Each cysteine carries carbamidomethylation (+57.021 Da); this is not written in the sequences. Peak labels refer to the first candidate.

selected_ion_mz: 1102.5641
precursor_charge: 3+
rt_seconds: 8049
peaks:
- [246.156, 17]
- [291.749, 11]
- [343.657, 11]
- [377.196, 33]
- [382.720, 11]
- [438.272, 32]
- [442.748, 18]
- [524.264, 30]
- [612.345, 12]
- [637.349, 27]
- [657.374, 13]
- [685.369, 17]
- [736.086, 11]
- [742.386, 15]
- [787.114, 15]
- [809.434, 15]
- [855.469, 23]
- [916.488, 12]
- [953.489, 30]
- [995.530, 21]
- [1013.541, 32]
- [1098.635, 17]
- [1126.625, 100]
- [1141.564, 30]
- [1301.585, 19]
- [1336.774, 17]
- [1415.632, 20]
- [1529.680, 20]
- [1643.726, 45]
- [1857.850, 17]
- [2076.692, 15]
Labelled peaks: 246.156 (y2 +AR), 377.196 (y3 +M), 524.264 (y4 +F), 637.349 (y5 +L), 809.434 (y7 +TA), 953.489 (y9 +GS), 1141.564 (y11 +ST), 1301.585 (y12 +C), 1415.632 (y13 +N), 1529.680 (y14 +N), 1643.726 (y15 +N), 685.369 (b6), 742.386 (b7 +G), 855.469 (b8 +L), 1013.541 (b10 +TG), 1126.625 (b11 +I), 612.345 (b12++ +P), 1336.774 (b13 +I), 995.530 (b10-H2O), 657.374 (a6), 1098.635 (a11), 438.272 (int PIIN)
Sequence: AIYHSLGLTGIPIINVNNNCSTGSTALFMAR
Confidence: 0.99
Modifications: only the fixed ones | Elemental formula: C144H233N41O44S2 | Theoretical neutral mass: 3304.6697 Da | Intensity explained: 83% | Backbone bonds with an ion: 18 of 30 | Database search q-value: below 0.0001 | Source protein: Sterol carrier protein 2 (scp2a, A0A8P4K8Q8)

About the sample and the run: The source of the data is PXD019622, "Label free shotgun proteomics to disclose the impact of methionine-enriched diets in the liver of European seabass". The sample comes from Dicentrarchus labrax. Conditions of this sample: material: liver; time: 85 days of feeding. The peptides result from digestion with trypsin. Which instrument? Q Exactive.